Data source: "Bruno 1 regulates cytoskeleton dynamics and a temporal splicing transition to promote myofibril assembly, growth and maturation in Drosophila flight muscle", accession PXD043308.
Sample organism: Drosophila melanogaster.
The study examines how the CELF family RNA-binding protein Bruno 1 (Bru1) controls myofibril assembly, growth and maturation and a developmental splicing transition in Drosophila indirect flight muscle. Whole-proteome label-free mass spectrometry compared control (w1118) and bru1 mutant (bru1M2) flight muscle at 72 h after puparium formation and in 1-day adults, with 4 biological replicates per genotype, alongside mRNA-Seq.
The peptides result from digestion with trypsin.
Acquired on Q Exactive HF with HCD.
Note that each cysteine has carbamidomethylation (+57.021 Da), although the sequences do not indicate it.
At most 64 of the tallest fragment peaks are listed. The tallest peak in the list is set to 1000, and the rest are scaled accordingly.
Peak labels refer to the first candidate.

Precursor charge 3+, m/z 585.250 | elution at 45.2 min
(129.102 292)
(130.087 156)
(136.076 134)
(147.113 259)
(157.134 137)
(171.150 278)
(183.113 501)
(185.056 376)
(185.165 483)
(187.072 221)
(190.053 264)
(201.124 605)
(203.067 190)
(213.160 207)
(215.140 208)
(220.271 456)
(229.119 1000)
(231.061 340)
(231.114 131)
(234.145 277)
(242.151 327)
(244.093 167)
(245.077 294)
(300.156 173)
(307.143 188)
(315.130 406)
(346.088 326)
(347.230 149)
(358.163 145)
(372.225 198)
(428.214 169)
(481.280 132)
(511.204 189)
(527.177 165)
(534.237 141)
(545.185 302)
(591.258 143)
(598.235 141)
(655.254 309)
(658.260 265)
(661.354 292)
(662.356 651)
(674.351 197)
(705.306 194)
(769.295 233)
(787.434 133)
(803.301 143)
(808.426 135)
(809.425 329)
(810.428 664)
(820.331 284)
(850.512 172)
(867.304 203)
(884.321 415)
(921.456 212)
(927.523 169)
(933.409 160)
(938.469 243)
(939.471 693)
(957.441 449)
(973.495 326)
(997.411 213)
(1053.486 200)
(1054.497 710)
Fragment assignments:
* 129.102 = y1-H2O+
* 130.087 = y1-NH3+
* 147.113 = y1+
* 203.067 = a2+
* 231.061 = b2+
* 242.151 = internal GAL
* 244.093 = internal DAG
* 307.143 = y2+
* 315.130 = internal DAGA
* 346.088 = b3+
* 511.204 = y4+
* 527.177 = b6-H2O+
* 534.237 = y5-CH4SO+
* 545.185 = b6+
* 591.258 = y6-CH4SO+
* 598.235 = y5+
* 655.254 = y6+
* 658.260 = b7+
* 769.295 = y7+
* 820.331 = y8-CH4SO+
* 867.304 = y8-NH3+
* 884.321 = y8+
* 933.409 = y9-CH4SO+
* 997.411 = y9+
Possible peptides: {"DDDAGALVIDNGSGM(+15.99)CK": "99%"}
Molecular formula: C68H112N20O30S2
Theoretical neutral mass: 1752.7295 Da
Explained intensity: 32%
Bond coverage: 12 of 16
Species: Drosophila melanogaster
Neutral mass: 1752.728 Da
Cleavage: one end was not made by the enzyme
Residues whose order the peaks leave open: A4-A6, G14-M15